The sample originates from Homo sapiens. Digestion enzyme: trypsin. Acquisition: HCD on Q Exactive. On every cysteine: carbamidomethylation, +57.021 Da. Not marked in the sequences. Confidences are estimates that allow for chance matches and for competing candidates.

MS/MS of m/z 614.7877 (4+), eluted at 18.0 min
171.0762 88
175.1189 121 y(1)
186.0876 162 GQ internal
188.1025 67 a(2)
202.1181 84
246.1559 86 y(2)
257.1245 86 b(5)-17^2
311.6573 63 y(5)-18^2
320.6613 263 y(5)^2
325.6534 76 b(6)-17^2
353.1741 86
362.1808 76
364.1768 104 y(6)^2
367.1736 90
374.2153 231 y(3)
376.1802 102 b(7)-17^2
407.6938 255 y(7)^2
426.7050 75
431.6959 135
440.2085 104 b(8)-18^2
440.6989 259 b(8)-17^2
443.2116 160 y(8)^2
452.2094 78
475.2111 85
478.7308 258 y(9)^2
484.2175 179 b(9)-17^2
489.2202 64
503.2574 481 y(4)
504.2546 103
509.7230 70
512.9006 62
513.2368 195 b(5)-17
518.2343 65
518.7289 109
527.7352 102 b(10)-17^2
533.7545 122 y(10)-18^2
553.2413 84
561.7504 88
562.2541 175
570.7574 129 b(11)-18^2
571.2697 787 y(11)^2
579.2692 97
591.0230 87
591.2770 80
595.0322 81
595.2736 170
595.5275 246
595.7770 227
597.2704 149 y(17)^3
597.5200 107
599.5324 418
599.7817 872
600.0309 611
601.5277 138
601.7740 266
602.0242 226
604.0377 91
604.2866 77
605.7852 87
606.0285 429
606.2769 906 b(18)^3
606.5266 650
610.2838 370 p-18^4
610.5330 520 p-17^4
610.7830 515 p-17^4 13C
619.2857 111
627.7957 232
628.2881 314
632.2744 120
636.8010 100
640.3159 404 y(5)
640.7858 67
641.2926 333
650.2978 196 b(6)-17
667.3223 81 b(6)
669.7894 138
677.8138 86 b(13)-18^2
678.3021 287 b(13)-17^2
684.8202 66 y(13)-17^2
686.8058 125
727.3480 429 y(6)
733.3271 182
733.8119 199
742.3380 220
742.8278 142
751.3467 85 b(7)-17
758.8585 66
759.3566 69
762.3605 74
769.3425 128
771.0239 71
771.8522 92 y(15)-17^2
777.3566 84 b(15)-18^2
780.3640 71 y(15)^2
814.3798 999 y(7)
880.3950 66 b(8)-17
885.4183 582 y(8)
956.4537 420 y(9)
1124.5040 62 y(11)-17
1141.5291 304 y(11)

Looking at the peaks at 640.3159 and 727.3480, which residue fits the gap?
That is a gap of 87.0321, so it matches serine (S) (residue mass 87.0320).

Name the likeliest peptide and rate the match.
QSGTRHTESSSR(+0.98)GQAASSHEQAR
Confidence: 90%
Other contenders: nothing close